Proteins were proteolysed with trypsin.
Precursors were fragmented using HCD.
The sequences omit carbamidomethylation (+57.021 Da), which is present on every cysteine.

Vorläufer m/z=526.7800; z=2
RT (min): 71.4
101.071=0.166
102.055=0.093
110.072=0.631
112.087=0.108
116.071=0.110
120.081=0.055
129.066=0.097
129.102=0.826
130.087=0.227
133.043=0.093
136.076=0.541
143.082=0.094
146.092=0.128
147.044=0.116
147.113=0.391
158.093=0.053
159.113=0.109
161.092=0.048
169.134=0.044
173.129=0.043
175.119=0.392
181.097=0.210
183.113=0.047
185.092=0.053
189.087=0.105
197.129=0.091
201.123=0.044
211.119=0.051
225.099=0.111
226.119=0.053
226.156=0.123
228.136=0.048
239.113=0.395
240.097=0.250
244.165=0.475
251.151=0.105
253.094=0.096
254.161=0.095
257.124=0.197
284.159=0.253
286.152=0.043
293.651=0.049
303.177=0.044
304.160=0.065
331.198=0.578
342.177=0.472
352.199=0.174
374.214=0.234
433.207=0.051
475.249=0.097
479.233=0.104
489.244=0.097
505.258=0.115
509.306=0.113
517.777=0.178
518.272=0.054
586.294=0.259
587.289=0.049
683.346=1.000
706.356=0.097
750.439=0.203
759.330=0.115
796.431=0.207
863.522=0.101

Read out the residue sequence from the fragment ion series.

Neutral precursor mass: 1051.545 Da, from m/z 526.7800 at charge 2+.

y ladder as read from the C-terminus, with water plus a proton (19.018) as the base:
y1 175.119: +156.101 = R
y2 303.177: +128.058 = Q
y3 374.214: +71.037 = A
y4 489.244: +115.030 = D
y5 586.294: +97.050 = P
y6 683.346: +97.052 = P
y7 796.431: +113.085 = L/I
Interval from the last y ion to the full peptide (MH+): 256.12 = a gap consistent with Q + Q

Together the steps give (256.12 Da)LPPDAQR, with each open stretch written as its mass. I and L are not distinguished.

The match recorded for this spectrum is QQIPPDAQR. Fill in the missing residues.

The gap of 256.12 is QQ, calculated 256.117.
Whole peptide: calculated 1051.541 Da, measured 1051.545.

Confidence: 0.99
What each peak is: 683.346 y6 | 342.177 y6²⁺ | 239.113 b2-H2O | 175.119 y1 | 586.294 y5 | 240.097 b2-NH3 | 374.214 y3 | 796.431 y7 | 257.124 b2 | 517.777 precursor-H2O²⁺ | 352.199 b3-H2O | 101.071 a1 | 112.087 immonium R-NH3 | 489.244 y4 | 158.093 y1-NH3 | 293.651 y5²⁺ | 303.177 y2 | 286.152 y2-NH3